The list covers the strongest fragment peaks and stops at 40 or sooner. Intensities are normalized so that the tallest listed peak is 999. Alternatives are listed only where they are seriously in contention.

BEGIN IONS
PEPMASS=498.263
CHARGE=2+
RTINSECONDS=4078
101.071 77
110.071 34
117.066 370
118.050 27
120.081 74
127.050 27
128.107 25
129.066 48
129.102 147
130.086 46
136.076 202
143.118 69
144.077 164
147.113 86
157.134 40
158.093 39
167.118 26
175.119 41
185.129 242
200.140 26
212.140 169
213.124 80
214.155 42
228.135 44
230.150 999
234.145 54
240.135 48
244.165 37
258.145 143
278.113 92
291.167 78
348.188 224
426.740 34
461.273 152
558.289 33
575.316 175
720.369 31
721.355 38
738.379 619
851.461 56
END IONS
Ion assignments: 147.113 y1 +K, 234.145 y2 +S, 291.167 y3 +G, 348.188 y4 +G, 461.273 y5 +L, 575.316 y6 +N, 738.379 y7 +Y, 851.461 y8 +L, 258.145 b2 +(cam)-SL, 129.102 y1-H2O, 130.086 y1-NH3, 558.289 y6-NH3, 720.369 y7-H2O, 721.355 y7-NH3, 240.135 b2-H2O, 117.066 a1, 230.150 a2, 200.140 int(NL-CO), 228.135 int(NL), 278.113 int(YN), 136.076 Imm-Y
Putative peptide: (cam)-SLYNLGGSK
Conf.: moderate
Not ruled out: none
Neutral mass: 994.511 Da

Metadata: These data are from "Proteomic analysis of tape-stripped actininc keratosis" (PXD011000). Sample: Homo sapiens. Conditions of this sample: material: skin stratum corneum (tape strip); clinical group: actinic keratosis lesion. The protease used was trypsin. Instrument used: Q Exactive. Fragmentation used: HCD.